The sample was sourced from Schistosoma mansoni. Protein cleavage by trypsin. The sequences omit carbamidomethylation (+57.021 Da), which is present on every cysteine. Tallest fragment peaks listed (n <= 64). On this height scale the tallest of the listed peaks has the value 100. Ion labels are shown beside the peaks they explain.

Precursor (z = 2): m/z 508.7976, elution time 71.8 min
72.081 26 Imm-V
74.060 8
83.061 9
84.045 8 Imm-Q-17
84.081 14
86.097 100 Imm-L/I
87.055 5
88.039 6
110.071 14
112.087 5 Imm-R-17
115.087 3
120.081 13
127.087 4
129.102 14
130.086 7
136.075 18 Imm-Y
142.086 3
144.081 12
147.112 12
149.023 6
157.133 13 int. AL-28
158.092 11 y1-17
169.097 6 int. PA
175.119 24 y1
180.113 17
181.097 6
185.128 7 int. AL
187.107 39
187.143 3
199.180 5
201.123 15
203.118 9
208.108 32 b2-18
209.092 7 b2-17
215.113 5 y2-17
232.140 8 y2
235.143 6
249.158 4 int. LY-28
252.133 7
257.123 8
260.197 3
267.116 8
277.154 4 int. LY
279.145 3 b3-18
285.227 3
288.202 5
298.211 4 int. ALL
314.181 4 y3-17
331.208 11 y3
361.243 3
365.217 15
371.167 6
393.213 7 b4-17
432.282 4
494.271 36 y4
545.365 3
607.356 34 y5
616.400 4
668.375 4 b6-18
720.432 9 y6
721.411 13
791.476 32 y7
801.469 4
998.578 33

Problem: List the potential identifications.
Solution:
1. QPALLYVGR (99%)

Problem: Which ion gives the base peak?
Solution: m/z 86.097 is due to Imm-L/I, that is, the immonium ion of leucine or isoleucine.

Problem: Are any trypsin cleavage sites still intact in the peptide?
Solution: There are none.